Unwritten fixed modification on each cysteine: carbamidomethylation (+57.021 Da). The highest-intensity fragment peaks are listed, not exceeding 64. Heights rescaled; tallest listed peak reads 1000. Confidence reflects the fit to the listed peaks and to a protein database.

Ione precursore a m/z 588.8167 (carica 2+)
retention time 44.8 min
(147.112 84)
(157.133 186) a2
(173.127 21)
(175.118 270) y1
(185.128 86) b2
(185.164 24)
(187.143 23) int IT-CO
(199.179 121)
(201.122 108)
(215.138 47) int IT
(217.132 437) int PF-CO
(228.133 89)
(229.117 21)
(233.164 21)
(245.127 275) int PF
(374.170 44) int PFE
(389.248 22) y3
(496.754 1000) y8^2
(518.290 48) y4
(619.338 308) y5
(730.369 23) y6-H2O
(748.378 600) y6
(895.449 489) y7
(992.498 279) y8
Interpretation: LAPFETEITR (confident, 99%)
Modifications: none
Monoisotopic mass: 1175.6186 Da
Error: +0.2 ppm
Backbone bonds with an ion: 7 of 9
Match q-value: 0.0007

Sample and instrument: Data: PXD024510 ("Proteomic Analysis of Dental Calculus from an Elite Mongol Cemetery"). Recorded for this sample: organism: Homo sapiens; material: dental calculus (archaeological); extract: SP3 protein extraction, trypsin digest. Cleavage enzyme: trypsin. Note that the instrument was Q Exactive.